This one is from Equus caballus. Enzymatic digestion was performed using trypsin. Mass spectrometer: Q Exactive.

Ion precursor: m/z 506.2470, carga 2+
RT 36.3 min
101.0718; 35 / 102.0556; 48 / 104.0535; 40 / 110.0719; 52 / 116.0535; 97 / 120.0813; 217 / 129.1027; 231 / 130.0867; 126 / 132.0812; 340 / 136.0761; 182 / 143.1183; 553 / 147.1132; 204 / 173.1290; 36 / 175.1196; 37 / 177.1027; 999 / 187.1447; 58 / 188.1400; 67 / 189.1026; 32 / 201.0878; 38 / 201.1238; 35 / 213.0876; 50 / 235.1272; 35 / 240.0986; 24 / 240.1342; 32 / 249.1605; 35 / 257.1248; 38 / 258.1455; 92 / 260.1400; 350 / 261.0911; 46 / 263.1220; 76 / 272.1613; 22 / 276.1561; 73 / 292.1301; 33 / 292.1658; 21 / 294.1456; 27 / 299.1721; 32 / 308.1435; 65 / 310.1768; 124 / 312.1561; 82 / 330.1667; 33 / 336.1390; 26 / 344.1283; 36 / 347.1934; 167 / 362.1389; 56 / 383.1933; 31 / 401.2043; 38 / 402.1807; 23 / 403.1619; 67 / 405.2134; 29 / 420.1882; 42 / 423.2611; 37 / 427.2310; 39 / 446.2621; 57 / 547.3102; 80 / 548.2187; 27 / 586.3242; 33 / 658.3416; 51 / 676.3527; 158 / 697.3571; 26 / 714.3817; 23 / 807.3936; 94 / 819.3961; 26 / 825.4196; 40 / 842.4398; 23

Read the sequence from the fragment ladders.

The precursor ion at m/z 506.2470 carries charge 2+, so its neutral mass is 1010.479 Da.

y ladder, starting at 19.018 for water plus a proton, read from the C-terminus:
y1 147.1132: +128.0954 = K
y2 276.1561: +129.0429 = E
y3 347.1934: +71.0373 = A
y4 446.2621: +99.0687 = V
y5 547.3102: +101.0481 = T
y6 676.3527: +129.0425 = E
y7 807.3936: +131.0409 = M
Difference between MH+ and the last y ion: 204.09 = F with the terminal +57.02

It matches [+57.0215]-FMETVAEK, which is 1010.474 Da by calculation.

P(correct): 90%
What each peak is:
immonium E: 102.0556
immonium M: 104.0535
immonium F: 120.0813
y1-H2O: 129.1027
y1-NH3: 130.0867
y1: 147.1132
internal TV-CO: 173.1290
a1: 177.1027
internal AE: 201.0878
internal TV: 201.1238
y2-H2O: 258.1455
internal ME: 261.0911
internal TVA: 272.1613
y2: 276.1561
a2: 308.1435
y3-NH3: 330.1667
b2: 336.1390
internal MET-H2O: 344.1283
y3: 347.1934
internal MET: 362.1389
internal ETVA: 401.2043
y4: 446.2621
y5: 547.3102
b4-H2O: 548.2187
y6-H2O: 658.3416
y6: 676.3527
y7: 807.3936